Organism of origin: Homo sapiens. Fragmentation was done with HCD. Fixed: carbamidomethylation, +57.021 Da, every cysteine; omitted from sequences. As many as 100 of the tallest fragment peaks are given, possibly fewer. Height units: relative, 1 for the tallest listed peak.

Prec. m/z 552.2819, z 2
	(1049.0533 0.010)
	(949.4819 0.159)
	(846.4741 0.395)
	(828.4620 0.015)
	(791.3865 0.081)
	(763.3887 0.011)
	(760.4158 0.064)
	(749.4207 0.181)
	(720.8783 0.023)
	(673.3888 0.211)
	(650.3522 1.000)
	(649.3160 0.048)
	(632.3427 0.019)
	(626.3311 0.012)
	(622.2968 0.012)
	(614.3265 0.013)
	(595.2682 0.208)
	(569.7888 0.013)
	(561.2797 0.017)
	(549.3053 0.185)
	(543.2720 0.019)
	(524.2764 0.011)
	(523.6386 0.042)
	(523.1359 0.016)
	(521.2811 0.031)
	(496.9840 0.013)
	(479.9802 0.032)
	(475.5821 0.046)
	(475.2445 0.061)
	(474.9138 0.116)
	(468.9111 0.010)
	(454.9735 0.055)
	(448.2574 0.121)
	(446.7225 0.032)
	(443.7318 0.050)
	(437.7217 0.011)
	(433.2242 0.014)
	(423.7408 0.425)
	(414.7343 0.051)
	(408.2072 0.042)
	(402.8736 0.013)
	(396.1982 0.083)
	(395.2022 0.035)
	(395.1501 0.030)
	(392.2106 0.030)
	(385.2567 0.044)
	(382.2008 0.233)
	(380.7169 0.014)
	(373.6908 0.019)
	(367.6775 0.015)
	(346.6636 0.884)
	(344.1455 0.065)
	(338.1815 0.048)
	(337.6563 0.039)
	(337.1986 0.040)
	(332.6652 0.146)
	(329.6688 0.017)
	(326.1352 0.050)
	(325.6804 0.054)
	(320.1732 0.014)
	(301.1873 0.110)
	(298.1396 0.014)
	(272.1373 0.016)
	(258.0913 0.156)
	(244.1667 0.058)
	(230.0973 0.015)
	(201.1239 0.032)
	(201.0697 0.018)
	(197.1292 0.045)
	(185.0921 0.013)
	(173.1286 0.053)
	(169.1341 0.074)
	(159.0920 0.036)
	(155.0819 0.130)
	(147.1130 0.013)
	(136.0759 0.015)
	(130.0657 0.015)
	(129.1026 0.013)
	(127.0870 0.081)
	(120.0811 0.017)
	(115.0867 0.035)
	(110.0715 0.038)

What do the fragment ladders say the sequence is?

Neutral precursor mass: 1102.549 Da, from m/z 552.2819 at charge 2+.

y ladder from the C-terminus, baseline water + proton = 19.018:
y1 147.1130: +128.0952 = K
y2 244.1667: +97.0537 = P
y3 301.1873: +57.0206 = G
y4 448.2574: +147.0701 = F
y5 549.3053: +101.0479 = T
y6 650.3522: +101.0469 = T
y7 749.4207: +99.0685 = V
y8 846.4741: +97.0534 = P
Gap from the last y ion to MH+: 257.08 = a gap (could be C(+57.02) + P, or E + Q, in either order)

The steps fix <gap 257.08>PVTTFGPK, where a mass stands for residues that they leave open.

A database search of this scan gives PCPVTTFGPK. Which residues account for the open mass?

257.08 = PC(cam) (calculated 257.083)
Peptide mass: 1102.548 Da (calculated).

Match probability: 99%
Marked peaks: y1+ (147.1130) | y2+ (244.1667) | y3+ (301.1873) | y4+ (448.2574) | y5+ (549.3053) | y6+ (650.3522) | y6++ (325.6804) | y7+ (749.4207) | y8+ (846.4741) | y8++ (423.7408) | b2+ (258.0913) | y1-H2O+ (129.1026) | y6-H2O+ (632.3427) | y8-H2O+ (828.4620) | y8-H2O++ (414.7343) | a2+ (230.0973) | precursor-H2O++ (543.2720) | internal-GP-CO (127.0870) | internal-GP (155.0819) | internal-PV-CO (169.1341) | internal-VT-CO (173.1286) | internal-PV (197.1292) | internal-VT (201.1239) | imm. F (120.0811)